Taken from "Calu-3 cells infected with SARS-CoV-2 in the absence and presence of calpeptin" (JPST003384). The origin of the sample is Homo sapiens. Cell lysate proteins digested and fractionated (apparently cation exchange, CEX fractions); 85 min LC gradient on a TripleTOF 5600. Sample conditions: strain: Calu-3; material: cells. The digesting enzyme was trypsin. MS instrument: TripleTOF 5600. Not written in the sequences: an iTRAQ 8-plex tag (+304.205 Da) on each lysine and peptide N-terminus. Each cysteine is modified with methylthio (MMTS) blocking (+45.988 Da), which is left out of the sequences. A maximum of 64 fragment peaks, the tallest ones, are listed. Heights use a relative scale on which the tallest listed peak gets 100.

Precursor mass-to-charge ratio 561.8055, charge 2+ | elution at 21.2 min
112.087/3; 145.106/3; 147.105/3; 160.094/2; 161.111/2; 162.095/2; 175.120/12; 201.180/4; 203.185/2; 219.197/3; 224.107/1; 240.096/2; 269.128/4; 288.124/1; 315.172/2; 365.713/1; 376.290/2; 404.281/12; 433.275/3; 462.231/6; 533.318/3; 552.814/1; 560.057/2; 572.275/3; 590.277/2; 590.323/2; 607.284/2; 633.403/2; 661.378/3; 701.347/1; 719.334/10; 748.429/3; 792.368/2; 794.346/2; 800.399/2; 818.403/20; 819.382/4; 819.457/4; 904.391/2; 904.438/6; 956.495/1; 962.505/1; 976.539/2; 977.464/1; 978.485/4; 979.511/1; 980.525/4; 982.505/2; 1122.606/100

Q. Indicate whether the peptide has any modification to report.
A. No, none to report.

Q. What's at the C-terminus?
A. That is arginine (R).

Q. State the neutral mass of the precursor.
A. By the relation M = (m/z − 1.00728) × 2, M is 1121.596 Da.

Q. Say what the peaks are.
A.
175.120 → y1+ +R
462.231 → y4+ +SAE
719.334 → y6+ +EQ
404.281 → b1+ +V
533.318 → b2+ +E
661.378 → b3+ +Q
748.429 → b4+ +S
819.457 → b5+ +A
572.275 → y5-H2O+
376.290 → a1+
1122.606 → precursor+
112.087 → immonium R-NH3

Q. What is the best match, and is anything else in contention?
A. VEQSAER 99%

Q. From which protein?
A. AP-1 complex subunit beta-1 (AP1B1, Q10567), residues 384 to 390 (not unique: other genes encoding it, 1).

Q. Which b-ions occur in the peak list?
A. b1, b2, b3, b4 and b5.

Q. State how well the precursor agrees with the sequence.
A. The computed m/z is 561.8065; the error is therefore -1.7 ppm.

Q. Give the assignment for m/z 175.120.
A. m/z: 175.120 | Ion: y1+ | Description: the last residue (R), charge 1+